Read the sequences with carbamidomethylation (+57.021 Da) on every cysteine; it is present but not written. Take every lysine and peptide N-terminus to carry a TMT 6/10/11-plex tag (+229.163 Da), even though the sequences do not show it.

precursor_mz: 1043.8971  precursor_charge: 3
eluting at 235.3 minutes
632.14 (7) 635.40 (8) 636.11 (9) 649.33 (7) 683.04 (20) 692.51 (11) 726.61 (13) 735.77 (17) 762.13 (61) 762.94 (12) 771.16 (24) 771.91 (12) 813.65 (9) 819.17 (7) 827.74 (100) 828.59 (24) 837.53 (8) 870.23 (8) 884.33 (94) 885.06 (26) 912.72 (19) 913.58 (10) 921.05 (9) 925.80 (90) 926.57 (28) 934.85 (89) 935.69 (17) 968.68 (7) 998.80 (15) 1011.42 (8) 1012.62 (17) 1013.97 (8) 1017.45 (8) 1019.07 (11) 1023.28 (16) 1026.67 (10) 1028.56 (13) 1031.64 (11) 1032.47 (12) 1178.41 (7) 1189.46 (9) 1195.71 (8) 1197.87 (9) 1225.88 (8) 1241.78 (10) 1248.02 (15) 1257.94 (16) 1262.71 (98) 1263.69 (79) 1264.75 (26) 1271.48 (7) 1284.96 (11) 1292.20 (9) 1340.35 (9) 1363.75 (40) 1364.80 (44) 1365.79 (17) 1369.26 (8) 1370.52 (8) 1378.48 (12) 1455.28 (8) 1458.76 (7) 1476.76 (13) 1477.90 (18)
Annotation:
- y3 +SWK, 649.33
- y5 +TS, 837.53
- y9, 1262.71
- y10 +T, 1363.75
- y11 +L, 1476.76
- b8, 1031.64
- b10^2 +HT, 635.40
- b12^2 +LS, 735.77
- b13^2 +A, 771.16
- b14^2 +L, 827.74
- b15^2 +L, 884.33
- b16^2 +T, 934.85
- b23^2, 1284.96
- y11-18, 1458.76
- b11-18, 1364.80
- b12-18^2, 726.61
- b13-18^2, 762.13
- b16-18^2, 925.80
- b21^2 or y20-18^2, 1197.87
- y9 isotope, 1263.69
- b11-18 isotope, 1365.79
Plausible peptides:
1. NSVSTALEHTLSALLTPAEQTSSWK (confidence 90%)
Modified residues: only the fixed ones
Mass error: -2.1 ppm
Explained intensity: 61%
Bond coverage: 10 of 24
Protein: Apolipoprotein B-100 (Apob, Q7TMA5)
Position in protein: 1927-1951
Neutral mass: 3128.669 Da
Stretches of unproven order: N1-E8, H9-T10, L11-S12, P17-Q20, T21-S22, W24-K25

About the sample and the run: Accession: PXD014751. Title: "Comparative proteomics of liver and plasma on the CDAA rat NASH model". Sample: Rattus norvegicus. Recorded for this sample: strain: Han Wistar (RjHan:WI); time: 12 weeks on diet; diet: CDAA and CSAA animals mixed in one TMT plex. Protease for the digest: trypsin. Measured on Orbitrap Fusion Lumos (CID). Expect fragment mass errors of up to 0.5 m/z.